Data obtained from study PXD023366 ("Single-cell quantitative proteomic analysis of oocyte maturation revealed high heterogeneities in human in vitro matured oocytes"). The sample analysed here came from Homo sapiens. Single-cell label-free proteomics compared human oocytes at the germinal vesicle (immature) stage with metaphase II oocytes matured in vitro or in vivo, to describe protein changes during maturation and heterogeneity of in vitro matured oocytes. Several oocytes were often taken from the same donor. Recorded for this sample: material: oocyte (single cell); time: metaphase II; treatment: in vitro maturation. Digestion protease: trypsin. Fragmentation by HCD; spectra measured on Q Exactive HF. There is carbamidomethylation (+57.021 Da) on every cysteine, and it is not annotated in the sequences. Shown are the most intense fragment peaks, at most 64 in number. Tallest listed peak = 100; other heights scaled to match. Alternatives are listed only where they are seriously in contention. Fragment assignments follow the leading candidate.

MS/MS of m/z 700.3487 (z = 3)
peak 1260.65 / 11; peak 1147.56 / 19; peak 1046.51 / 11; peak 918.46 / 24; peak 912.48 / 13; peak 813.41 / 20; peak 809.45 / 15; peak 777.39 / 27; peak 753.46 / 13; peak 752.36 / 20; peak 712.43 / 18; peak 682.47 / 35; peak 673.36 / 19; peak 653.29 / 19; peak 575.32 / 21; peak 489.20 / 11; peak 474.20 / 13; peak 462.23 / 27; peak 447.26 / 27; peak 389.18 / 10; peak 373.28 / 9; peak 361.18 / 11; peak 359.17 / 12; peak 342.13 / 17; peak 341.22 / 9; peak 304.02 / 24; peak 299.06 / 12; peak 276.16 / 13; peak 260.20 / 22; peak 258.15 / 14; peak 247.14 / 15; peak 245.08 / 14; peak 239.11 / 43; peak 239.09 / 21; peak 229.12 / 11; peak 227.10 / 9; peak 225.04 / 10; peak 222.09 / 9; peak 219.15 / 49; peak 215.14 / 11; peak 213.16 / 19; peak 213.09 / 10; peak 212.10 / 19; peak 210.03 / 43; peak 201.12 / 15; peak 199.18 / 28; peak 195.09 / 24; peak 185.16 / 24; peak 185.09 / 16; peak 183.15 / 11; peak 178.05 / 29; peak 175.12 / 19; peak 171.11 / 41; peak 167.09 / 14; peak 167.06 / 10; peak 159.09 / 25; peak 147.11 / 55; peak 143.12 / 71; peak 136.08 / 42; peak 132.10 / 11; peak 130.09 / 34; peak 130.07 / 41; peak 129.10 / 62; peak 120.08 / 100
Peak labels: 147.11 [y1], 276.16 [y2], 462.23 [y3], 575.32 [y4], 918.46 [y7], 1046.51 [y8], 1147.56 [y9], 1260.65 [y10], 171.11 [b2], 341.22 [b4], 129.10 [y1-18], 130.09 [y1-17], 258.15 [y2-18], 143.12 [a2], 136.08 [Y immonium], 159.09 [W immonium]
Candidate sequences:
1. AVIGSTYM[Oxidation]LTQDEVLWEK	very strong, 99%
Mods: oxidation on M8 | Molecular formula: C94H147N21O31S | Share of listed intensity explained: 33% | Backbone bonds with an ion: 10 of 17 | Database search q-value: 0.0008 | Taxon: Homo sapiens | Neutral mass: 2098.024 Da | Residues the ladder does not order: A1-V2, I3-G4, S5-M8, D12-V14
Further peaks fit a co-eluting peptide: DPEFVFYDQLK (2+, m/z 700.84): 213.09 [b2], 260.20 [y2], 342.13 [b3], 489.20 [b4], 813.41 [y6], 912.48 [y7]